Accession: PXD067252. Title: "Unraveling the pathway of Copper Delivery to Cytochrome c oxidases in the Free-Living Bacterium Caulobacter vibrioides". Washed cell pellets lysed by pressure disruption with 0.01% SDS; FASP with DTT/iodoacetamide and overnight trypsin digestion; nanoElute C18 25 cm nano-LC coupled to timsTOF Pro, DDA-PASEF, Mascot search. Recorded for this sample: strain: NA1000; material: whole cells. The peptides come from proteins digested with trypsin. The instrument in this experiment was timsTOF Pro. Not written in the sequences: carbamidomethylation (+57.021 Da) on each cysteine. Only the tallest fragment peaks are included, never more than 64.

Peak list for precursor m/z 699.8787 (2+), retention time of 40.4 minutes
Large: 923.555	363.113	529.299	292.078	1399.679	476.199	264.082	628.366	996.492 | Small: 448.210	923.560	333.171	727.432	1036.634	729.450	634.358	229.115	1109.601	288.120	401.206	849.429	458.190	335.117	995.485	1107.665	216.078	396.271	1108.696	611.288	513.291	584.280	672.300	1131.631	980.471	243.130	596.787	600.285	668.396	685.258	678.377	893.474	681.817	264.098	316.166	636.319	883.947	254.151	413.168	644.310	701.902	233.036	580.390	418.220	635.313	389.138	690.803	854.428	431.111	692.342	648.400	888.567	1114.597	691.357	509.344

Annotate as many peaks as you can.
mz,ion
333.171,y3
529.299,y5
628.366,y6
727.432,y7
923.555,y9
1036.634,y10
1107.665,y11
292.078,b2
363.113,b3
476.199,b4
458.190,b4-H2O
264.082,a2
335.117,a3
691.357,parent-NH3 2+
254.151,internal-PVG
316.166,internal-MAL

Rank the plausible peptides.
CMALPVVVPVGEK (99%)

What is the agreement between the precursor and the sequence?
Computed m/z 699.8778, giving +1.3 ppm error.

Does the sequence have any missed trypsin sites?
Zero.